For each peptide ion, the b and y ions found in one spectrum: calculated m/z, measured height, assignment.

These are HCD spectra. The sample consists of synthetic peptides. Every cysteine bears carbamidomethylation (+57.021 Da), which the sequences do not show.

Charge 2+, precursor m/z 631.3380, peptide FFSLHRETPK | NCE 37
147.113|25[y1] 244.166|72[y2]
295.144|40[b2] 345.213|8[y3]
382.176|20[b3] 384.212|10[y6^2]
440.754|6[y7^2] 459.235|4[b7^2]
474.256|4[y4] 484.270|24[y8^2]
509.759|3[b8^2] 557.804|22[y9^2]
630.357|19[y5] 632.319|3[b5]
767.416|56[y6] 788.420|7[b6]
880.500|26[y7] 917.463|11[b7]
967.532|100[y8] 1018.510|15[b8]
1114.600|17[y9]

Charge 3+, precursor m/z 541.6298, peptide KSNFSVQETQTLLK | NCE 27
147.113|37[y1] 187.144|3[y3^2]
260.197|39[y2] 282.642|17[b5^2]
301.697|3[y5^2] 330.177|5[b3]
332.177|6[b6^2] 352.221|15[y6^2]
373.281|13[y3] 396.206|7[b7^2]
460.727|10[b8^2] 474.329|34[y4]
477.246|26[b4] 480.772|10[y8^2]
511.251|5[b9^2] 564.278|75[b5]
602.387|39[y5] 625.804|7[b11^2]
663.346|100[b6] 703.435|77[y6]
791.405|30[b7] 832.477|94[y7]
920.447|18[b8] 960.536|33[y8]
1021.495|4[b9]

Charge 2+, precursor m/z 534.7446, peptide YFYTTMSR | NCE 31
175.119|5[y1] 262.151|2[y2]
311.139|20[b2] 393.191|3[y3]
474.202|1[b3] 494.239|15[y4]
595.287|36[y5] 758.350|100[y6]
905.419|19[y7]

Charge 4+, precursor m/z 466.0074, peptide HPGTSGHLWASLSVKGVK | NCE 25
147.113|15[y1] 235.119|30[b2]
269.124|5[b6^2] 303.203|15[y3]
309.203|10[y6^2] 337.654|35[b7^2]
394.196|15[b8^2] 396.576|10[y11^3]
431.298|10[y4] 444.779|15[y9^2]
487.236|10[b9^2] 522.754|15[b10^2]
530.366|10[y5] 537.242|10[b6]
537.819|40[y10^2] 542.970|15[y16^3]
566.270|25[b11^2] 572.306|5[b17^3]
575.321|100[y17^3] 594.361|15[y11^2]
617.398|35[y6] 666.328|10[b13^2]
674.300|15[b7] 730.482|5[y7]
785.441|5[y15^2] 813.952|15[y16^2]
817.514|15[y8] 888.551|15[y9]

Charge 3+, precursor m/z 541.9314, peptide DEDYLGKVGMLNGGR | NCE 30
175.119|10[y1] 245.077|91[b2]
289.162|39[y3] 360.104|100[b3]
403.205|30[y4] 466.261|16[y9^2]
494.771|57[y10^2] 516.289|30[y5]
523.167|13[b4] 551.313|58[y11^2]
632.845|33[y12^2] 636.251|3[b5]
647.329|13[y6] 690.359|80[y13^2]
704.351|89[y7] 803.419|65[y8]
977.457|14[b9] 988.536|21[y10]
1108.498|8[b10]

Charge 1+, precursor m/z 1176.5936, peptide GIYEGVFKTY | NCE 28
283.129|4[y2] 334.176|7[b3]
411.224|37[y3] 463.219|7[b4]
520.240|27[b5] 558.292|62[y4]
619.309|64[b6] 657.361|6[y5]
714.382|31[y6] 766.377|37[b7]
843.425|14[y7] 894.472|16[b8]
995.520|100[b9] 1006.488|23[y8]

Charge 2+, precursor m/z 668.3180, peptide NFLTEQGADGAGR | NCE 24
175.119|2[y1] 232.140|8[y2]
262.119|55[b2] 303.178|2[y3]
360.199|13[y4] 375.203|58[b3]
430.696|2[y9^2] 475.226|10[y5]
476.250|15[b4] 481.220|3[y10^2]
537.762|18[y11^2] 546.263|9[y6]
603.284|47[y7] 605.293|4[b5]
611.297|6[y12^2] 731.343|34[y8]
733.352|5[b6] 790.373|2[b7]
860.386|39[y9] 961.433|100[y10]
976.437|2[b9] 1074.517|50[y11]
1104.496|1[b11]

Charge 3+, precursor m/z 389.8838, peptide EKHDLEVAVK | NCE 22
147.113|75[y1] 159.113|3[y3^2]
198.106|4[b3^2] 208.647|21[y4^2]
246.181|32[y2] 255.619|17[b4^2]
258.145|2[b2] 273.168|2[y5^2]
312.161|13[b5^2] 317.218|77[y3]
329.710|36[y6^2] 376.682|21[b6^2]
387.224|3[y7^2] 395.204|8[b3]
416.287|100[y4] 426.217|14[b7^2]
455.753|11[y8^2] 461.735|24[b8^2]
510.231|19[b4] 511.269|8[b9^2]
519.801|5[y9^2] 545.329|48[y5]
623.315|3[b5] 658.413|12[y6]
752.357|5[b6] 773.440|2[y7]
851.426|2[b7] 922.463|8[b8]

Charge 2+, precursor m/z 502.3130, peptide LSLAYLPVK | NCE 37
147.113|23[y1] 201.123|25[b2]
246.181|8[y2] 314.207|1[b3]
343.234|100[y3] 385.245|2[b4]
456.318|15[y4] 548.308|2[b5]
619.381|13[y5] 690.419|26[y6]
803.503|13[y7] 890.535|14[y8]